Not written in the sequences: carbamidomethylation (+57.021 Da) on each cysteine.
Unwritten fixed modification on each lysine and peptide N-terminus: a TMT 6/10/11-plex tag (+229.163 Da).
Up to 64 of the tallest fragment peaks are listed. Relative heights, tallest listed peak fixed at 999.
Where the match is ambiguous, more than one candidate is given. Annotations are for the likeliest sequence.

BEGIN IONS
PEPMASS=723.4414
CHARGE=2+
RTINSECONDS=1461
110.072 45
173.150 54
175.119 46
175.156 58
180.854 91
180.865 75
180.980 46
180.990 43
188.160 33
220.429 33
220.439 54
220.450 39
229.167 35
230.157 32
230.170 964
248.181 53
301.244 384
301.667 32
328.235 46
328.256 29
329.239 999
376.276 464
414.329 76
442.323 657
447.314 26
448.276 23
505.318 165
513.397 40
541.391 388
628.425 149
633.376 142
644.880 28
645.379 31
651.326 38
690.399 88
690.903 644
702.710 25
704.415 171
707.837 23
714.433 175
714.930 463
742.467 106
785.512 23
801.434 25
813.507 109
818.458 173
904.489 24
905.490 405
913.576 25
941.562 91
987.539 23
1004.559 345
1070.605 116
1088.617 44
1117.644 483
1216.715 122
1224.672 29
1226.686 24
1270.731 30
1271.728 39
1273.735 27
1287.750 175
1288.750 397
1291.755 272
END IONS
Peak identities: y1 376.276 | y2 505.318 | y3 633.376 | y4 704.415 | y5 818.458 | y6 905.490 | y7 1004.559 | y8 1117.644 | b1 329.239 | b2 442.323 | b3 541.391 | b4 628.425 | b5 742.467 | b6 813.507 | b7 941.562 | b8 1070.605 | y5-NH3 801.434 | y7-NH3 987.539 | a1 301.244 | a2 414.329 | a3 513.397 | a6 785.512 | precursor-H2O 2+ 714.433 | precursor-NH3 2+ 714.930 | tag ion 230.170
Candidates, best first:
#1 VIVSNAQEK - 0.99
Molecular formula: C58[13C]8H114N14[15N]2O19 | Precursor mass error: +1.9 ppm | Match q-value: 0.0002 | Neutral mass: 1444.868 Da | Order not shown by the fragments: none

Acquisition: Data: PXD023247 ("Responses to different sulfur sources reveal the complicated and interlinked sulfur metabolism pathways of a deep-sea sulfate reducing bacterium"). The sample was obtained from Oceanidesulfovibrio marinus. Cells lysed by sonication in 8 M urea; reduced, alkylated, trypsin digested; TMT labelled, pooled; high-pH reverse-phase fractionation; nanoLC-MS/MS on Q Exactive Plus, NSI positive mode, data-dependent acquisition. Sample conditions: run type: fraction series; strain: CS1; material: cells. The protein sample was treated with trypsin for digestion. Fragment spectra were generated by HCD and measured on Q Exactive Plus.